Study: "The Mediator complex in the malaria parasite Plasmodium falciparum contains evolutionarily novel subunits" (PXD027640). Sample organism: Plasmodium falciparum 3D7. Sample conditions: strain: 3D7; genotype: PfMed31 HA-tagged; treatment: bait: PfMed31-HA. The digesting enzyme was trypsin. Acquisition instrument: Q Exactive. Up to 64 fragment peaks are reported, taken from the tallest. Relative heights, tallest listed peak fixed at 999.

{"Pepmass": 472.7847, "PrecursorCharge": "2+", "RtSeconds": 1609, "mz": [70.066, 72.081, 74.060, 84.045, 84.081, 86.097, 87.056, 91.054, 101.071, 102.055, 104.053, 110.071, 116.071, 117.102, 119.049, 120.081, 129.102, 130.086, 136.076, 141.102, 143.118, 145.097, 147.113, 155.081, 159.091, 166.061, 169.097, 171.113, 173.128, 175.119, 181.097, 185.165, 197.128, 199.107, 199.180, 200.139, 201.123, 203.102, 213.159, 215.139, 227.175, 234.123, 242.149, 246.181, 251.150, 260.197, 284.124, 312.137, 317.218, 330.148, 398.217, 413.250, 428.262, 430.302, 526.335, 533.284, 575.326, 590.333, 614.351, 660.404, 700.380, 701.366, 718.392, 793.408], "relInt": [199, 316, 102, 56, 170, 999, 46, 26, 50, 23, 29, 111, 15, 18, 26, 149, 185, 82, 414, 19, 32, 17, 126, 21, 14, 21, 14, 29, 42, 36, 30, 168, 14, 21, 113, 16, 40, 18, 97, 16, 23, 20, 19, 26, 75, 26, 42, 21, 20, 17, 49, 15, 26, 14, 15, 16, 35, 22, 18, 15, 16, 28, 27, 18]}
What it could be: {"LLQC(+57.02)LGLK": "99%"}
Theoretical neutral mass: 943.5525 Da
Share of listed intensity explained: 43%
Bonds covered: 6 of 7
Protein's organism: Plasmodium falciparum
Observed mass: 943.555 Da
Residues whose order the peaks leave open: none
Peak identities: 147.113 [y(1) +K], 260.197 [y(2) +L], 317.218 [y(3) +G], 430.302 [y(4) +L], 590.333 [y(5) +C(+57.02)], 718.392 [y(6) +Q], 227.175 [b(2) +LL], 129.102 [y(1)-H2O], 130.086 [y(1)-NH3], 701.366 [y(6)-NH3], 199.180 [a(2)], 84.045 [immonium Q-NH3], 84.081 [immonium K-NH3], 86.097 [immonium L/I], 101.071 [immonium Q]